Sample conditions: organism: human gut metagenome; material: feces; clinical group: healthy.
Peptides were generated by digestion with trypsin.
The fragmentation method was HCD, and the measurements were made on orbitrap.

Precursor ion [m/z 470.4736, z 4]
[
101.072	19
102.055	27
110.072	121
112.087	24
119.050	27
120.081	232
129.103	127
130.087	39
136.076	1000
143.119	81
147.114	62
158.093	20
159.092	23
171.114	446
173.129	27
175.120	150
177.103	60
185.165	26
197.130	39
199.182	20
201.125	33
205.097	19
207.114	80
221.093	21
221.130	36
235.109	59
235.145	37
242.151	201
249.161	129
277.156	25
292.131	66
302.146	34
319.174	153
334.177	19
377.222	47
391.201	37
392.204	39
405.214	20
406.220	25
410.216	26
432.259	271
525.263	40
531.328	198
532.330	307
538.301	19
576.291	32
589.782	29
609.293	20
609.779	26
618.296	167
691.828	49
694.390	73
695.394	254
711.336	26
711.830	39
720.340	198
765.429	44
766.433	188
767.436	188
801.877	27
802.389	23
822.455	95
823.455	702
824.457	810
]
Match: YLYGFGETEHTSYRR
Estimated probability: 0.99
Mods: none; Theoretical neutral mass: 1877.8697 Da; Error: -2.3 ppm; Matched intensity: 32%; Stretches of unproven order: Y1-L2, T8-E9, H10-R14
Assignments: y1 175.120, y6^2 410.216, y8^2 525.263, y9^2 589.782, y10^2 618.296, y11^2 691.828, y12^2 720.340, y13^2 801.877, b2 277.156, y1-NH3 158.093, y10-H2O^2 609.293, y10-NH3^2 609.779, y12-H2O^2 711.336, y12-NH3^2 711.830, a2 249.161, int(LYG) 334.177, immonium E 102.055, immonium H 110.072, immonium R-NH3 112.087, immonium F 120.081, immonium Y 136.076